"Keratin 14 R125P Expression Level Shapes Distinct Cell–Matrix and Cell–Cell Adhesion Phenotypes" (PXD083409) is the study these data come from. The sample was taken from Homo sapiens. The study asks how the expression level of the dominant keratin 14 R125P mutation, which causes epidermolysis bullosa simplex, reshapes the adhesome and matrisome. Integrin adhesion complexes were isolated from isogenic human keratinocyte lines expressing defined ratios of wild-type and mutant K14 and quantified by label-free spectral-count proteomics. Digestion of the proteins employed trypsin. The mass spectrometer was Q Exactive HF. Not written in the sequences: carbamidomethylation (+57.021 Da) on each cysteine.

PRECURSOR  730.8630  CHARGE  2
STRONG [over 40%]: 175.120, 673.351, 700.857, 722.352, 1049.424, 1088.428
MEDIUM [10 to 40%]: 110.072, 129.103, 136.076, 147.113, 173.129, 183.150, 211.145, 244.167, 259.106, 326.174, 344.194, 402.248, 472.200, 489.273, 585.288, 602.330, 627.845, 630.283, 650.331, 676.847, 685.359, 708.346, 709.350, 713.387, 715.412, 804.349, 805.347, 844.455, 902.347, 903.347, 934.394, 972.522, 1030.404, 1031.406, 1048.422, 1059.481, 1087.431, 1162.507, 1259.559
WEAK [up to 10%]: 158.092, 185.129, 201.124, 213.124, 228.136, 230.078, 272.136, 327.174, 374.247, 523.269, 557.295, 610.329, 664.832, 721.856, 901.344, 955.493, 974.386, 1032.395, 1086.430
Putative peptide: KWPNMCIEINR [60%]; something else [40%]
Fragment annotation: 158.09 [y1-NH3]; 175.12 [y1]; 272.14 [y2-NH3]; 402.25 [y3]; 721.86 [precursor-H2O++]; 722.35 [precursor-NH3++]; 1059.48 [b8]